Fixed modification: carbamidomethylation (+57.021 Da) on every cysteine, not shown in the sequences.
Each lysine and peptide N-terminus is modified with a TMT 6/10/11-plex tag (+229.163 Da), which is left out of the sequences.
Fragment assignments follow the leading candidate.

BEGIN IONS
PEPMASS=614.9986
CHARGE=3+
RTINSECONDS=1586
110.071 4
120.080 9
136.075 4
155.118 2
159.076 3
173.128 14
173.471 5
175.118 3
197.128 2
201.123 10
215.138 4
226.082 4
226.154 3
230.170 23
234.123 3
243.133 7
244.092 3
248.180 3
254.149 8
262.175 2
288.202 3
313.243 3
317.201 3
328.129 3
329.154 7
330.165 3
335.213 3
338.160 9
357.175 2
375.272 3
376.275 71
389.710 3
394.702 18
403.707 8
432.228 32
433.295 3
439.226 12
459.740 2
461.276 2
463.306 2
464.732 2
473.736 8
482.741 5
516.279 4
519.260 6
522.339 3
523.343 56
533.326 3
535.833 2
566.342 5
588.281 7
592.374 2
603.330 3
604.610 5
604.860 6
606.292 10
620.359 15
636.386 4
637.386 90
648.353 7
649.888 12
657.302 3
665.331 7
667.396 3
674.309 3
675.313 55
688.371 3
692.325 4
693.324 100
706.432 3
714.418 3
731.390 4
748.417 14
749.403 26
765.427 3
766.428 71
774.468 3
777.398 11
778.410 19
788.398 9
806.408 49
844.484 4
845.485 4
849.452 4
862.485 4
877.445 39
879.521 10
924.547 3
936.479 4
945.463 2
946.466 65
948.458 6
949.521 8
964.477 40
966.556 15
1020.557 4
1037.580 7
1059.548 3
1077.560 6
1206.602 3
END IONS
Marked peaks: 376.28 is y1 +K | 523.34 is y2 +F | 262.18 is y2(2+) | 637.39 is y3 +N | 766.43 is y4 +E | 1037.58 is y7 +ASL | 317.20 is b1 +S | 432.23 is b2 +N(+0.98) | 519.26 is b3 +S | 606.29 is b4 +S | 693.32 is b5 +S | 806.41 is b6 +I | 877.45 is b7 +A | 964.48 is b8 +S | 1077.56 is b9 +L | 1206.60 is b10 +E | 620.36 is y3-NH3 | 748.42 is y4-H2O | 749.40 is y4-NH3 | 862.49 is y5-NH3 | 949.52 is y6-NH3 | 1020.56 is y7-NH3 | 588.28 is b4-H2O | 675.31 is b5-H2O | 788.40 is b6-H2O | 946.47 is b8-H2O | 1059.55 is b9-H2O | 665.33 is a5 | 778.41 is a6 | 849.45 is a7 | 936.48 is a8 | 159.08 is int(AS) | 173.13 is int(SI-CO) | 201.12 is int(SI) | 215.14 is int(LE-CO) | 226.08 is int(EN-H2O) | 243.13 is int(LE) | 244.09 is int(EN) | 330.17 is int(SLE) | 357.18 is int(LEN) | 120.08 is immonium F | 230.17 is cleaved tag
Assignment: SN(+0.98)SSSIASLENFK
Probability correct: 99%
PTMs: deamidation on N2 | Molecular formula: C74[13C]8H133N17[15N]2O28 | Mass error: -2.0 ppm | Protein's organism: Chaetomium thermophilum

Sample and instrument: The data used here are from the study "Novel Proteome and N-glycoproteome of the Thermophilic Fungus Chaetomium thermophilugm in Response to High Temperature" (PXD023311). The sample was obtained from Thermochaetoides thermophila. Sample conditions: strain: CGMCC 3.17990; material: mycelium; medium: CCM medium; time: 3 days growth; temperature: 30, 50 and 55 °C mixed in one TMT set; fraction: 1. Proteolysis: trypsin. Instrument and fragmentation method: Q Exactive Plus, HCD.